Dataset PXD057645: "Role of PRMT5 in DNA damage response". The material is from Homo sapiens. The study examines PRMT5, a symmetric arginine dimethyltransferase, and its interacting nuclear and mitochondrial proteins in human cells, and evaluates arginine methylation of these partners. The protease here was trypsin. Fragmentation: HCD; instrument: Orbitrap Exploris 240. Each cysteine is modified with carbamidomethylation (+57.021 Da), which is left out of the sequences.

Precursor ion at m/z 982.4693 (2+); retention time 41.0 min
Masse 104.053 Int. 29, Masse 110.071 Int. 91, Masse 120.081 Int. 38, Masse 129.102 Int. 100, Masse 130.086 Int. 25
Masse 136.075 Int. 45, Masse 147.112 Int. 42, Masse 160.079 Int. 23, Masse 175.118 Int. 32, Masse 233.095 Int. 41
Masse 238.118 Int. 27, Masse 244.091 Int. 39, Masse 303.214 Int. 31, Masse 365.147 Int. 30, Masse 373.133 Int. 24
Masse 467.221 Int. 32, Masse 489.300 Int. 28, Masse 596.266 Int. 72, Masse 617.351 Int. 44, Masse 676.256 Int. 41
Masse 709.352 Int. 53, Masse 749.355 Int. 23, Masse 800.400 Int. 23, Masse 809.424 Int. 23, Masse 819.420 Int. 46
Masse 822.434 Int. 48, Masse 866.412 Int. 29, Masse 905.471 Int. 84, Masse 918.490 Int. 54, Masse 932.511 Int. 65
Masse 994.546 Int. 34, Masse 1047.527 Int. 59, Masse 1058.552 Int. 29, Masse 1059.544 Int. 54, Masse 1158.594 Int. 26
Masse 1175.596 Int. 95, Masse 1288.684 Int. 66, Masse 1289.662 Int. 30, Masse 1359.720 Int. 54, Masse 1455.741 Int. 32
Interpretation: MTDQEAIQDLW[Oxidation]QWRK
Match confidence: probable
Calculated monoisotopic mass: 1962.9258 Da; Source protein: Nucleophosmin (NPM1, P06748); Species: Homo sapiens
Assignments: Imm-M (104.05), y1-18 (129.10), y1-17 (130.09), y1 (147.11), b2 (233.10), int(DQ) (244.09), y2 (303.21), int(DQE) (373.13), y3 (489.30), y4 (617.35), b6 (676.26), y12-17^2 (800.40), y5 (819.42), y13^2 (866.41), y6 (932.51), y7 (1047.53), y8 (1175.60), y9 (1288.68), y10 (1359.72)